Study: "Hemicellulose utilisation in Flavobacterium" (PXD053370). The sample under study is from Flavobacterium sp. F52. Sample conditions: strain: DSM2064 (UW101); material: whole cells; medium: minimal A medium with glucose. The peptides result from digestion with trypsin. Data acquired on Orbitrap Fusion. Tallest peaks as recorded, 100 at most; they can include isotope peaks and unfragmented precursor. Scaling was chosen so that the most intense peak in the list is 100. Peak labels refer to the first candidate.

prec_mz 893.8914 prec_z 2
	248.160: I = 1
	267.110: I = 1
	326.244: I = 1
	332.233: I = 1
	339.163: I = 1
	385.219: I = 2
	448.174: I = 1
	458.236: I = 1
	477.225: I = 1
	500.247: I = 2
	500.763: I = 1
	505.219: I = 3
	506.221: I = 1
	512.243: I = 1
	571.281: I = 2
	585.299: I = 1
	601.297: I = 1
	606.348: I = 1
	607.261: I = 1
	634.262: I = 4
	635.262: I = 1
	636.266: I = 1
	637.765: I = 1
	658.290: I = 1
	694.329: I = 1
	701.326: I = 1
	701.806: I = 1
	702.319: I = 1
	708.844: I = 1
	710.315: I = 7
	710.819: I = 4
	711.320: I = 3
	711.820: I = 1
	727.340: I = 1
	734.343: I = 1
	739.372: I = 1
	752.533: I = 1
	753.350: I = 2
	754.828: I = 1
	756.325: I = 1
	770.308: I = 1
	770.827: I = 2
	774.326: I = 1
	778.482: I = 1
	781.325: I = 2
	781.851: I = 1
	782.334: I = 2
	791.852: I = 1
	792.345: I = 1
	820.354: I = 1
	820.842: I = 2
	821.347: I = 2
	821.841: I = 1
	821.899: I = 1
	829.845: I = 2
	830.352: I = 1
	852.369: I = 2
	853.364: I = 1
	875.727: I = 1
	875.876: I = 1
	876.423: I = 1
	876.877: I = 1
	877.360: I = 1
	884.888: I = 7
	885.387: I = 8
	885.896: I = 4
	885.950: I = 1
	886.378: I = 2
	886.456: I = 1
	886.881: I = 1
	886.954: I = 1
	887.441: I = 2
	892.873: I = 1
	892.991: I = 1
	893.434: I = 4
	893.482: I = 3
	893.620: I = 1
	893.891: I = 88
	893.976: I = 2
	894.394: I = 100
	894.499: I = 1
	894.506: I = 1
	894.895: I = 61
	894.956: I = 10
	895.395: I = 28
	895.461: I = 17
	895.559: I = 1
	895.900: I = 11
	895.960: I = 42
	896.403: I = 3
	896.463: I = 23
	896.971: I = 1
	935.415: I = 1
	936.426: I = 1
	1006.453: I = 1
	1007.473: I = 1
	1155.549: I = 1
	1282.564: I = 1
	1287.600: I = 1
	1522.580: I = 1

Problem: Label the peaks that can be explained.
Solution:
mz,ion
248.160,y(2)+
385.219,y(3)+
477.225,a(4)+
500.247,y(4)+
505.219,b(4)+
506.221,b(4)+ isotope
571.281,y(5)+
634.262,b(5)+
635.262,b(5)+ isotope
701.806,y(12)-NH3++
710.315,y(12)++
710.819,y(12)++ isotope
711.320,y(12)++ 2nd isotope
711.820,y(12)++ 3rd isotope
734.343,y(6)+
770.308,b(13)++
781.325,b(6)+
782.334,b(6)+ isotope
791.852,y(13)++
820.354,y(14)++
820.842,b(14)++
821.347,b(14)++ isotope
852.369,b(7)+
884.888,prec-H2O++
885.387,prec-NH3++
885.896,prec-NH3++ isotope
893.891,prec++
894.394,prec++ isotope
894.895,prec++ 2nd isotope
895.395,prec++ 3rd isotope
935.415,y(8)+
1006.453,y(9)+
1282.564,y(11)+
1522.580,b(13)-NH3+

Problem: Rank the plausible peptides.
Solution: FGYHEFASNYADHTK
Confidence: almost certain, 99%
Competing matches: none close